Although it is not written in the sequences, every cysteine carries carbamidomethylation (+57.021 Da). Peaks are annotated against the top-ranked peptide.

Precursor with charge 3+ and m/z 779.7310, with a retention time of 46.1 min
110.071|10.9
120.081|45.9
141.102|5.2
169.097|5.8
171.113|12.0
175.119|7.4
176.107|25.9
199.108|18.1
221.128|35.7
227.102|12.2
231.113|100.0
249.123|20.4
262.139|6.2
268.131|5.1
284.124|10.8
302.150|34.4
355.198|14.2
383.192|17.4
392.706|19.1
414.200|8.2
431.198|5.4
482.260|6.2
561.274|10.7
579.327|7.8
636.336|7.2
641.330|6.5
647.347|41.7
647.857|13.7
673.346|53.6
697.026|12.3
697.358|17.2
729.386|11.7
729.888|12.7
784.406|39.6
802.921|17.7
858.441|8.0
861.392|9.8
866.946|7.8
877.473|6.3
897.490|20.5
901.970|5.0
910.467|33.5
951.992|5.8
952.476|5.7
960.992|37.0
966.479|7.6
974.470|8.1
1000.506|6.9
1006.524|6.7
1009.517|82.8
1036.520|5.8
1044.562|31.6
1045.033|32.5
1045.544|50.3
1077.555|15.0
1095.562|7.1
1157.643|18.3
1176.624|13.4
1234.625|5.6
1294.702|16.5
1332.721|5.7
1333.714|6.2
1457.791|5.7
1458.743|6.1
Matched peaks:
imm(H): 110.07
imm(F): 120.08
internal-AP-CO: 141.10
internal-AP: 169.10
internal-PT-CO: 171.11
y1: 175.12
internal-PT: 199.11
a2: 221.13
b2-H2O: 231.11
b2: 249.12
b3-H2O: 302.15
y7²⁺: 392.71
internal-PTSQ: 414.20
y10²⁺: 579.33
y6: 647.35
y11²⁺: 647.86
y17³⁺: 673.35
y18³⁺: 697.03
y18³⁺ iso1: 697.36
y12²⁺: 729.39
y12²⁺ iso1: 729.89
y7: 784.41
y13²⁺: 802.92
y14-NH3²⁺: 858.44
y14²⁺: 866.95
y8: 897.49
y15²⁺: 910.47
y16-H2O²⁺: 951.99
y16-NH3²⁺: 952.48
y16²⁺: 960.99
y17-H2O²⁺: 1000.51
y17²⁺: 1009.52
y18-NH3²⁺: 1036.52
y9: 1044.56
y18²⁺: 1045.03
y18²⁺ iso1: 1045.54
y19²⁺: 1095.56
y10: 1157.64
y11: 1294.70
Best match: FTAPTSQFYHLFLHGNSLTR (confidence 0.99)
Modified residues: none; Formula: C109H157N29O29; Observed mass: 2336.171 Da; Order not shown by the fragments: G15-T19

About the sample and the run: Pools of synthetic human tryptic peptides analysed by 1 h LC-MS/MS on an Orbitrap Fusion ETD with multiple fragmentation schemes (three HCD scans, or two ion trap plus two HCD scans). Conditions of this sample: run type: standard. For these spectra the fragmentation method was HCD. No biological sample was used; the peptides were synthesised.